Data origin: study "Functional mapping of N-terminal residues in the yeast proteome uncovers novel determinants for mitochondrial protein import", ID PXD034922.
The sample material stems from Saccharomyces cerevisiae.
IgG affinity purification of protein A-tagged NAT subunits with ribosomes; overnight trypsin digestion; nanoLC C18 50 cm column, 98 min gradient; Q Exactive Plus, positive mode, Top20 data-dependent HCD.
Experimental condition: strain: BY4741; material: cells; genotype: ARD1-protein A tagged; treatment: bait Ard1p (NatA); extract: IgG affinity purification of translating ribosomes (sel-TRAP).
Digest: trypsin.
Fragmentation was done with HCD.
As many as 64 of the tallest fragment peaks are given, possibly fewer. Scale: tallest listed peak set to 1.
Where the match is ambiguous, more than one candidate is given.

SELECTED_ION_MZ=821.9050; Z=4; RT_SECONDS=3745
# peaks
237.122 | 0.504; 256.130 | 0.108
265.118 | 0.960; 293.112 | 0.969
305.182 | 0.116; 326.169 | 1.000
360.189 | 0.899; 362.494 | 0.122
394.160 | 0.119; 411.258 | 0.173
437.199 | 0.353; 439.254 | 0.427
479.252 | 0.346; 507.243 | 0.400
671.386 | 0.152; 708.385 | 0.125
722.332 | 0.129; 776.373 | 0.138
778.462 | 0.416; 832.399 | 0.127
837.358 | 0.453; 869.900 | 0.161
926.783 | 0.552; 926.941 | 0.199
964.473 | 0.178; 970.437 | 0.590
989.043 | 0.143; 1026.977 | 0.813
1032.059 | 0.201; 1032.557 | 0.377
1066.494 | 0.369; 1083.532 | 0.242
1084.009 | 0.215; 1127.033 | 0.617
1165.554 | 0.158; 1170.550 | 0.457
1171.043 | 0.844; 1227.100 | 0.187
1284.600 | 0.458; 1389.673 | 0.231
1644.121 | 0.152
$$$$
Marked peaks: 305.18: y3 +SAK, 722.33: y7, 837.36: y8 +D, 1066.49: y10 +TK, 1165.55: y11 +V, 776.37: y14++ +EKE, 970.44: y18++, 1026.98: y19++ +L, 1083.53: y20++ +I, 1127.03: y21++ +S, 1170.55: y22++ +S, 1227.10: y23++ +L, 1284.60: y24++ +D, 1389.67: y26++ +PI, 926.78: y26+++, 507.24: b4, 832.40: b7 +PID, 360.19: b3-H2O, 237.12: internal TY-CO, 265.12: internal TY, 293.11: internal YE, 326.17: internal PID, 394.16: internal TYE, 439.25: internal PIDL, 1171.04: y22++ M+1
Leading candidate: LTYEPIDLSSILSDGEEKEVTKDTSNDSAK
Confidence: very strong, 99%
Other contenders: none
Theoretical neutral mass: 3283.5831 Da | Intensity explained: 77% | Bond coverage: 14 of 29 | Protein: Protein SCP160 (SCP160, P06105) | Residues: 1100-1129 | Organism: Saccharomyces cerevisiae | Measured neutral mass: 3283.591 Da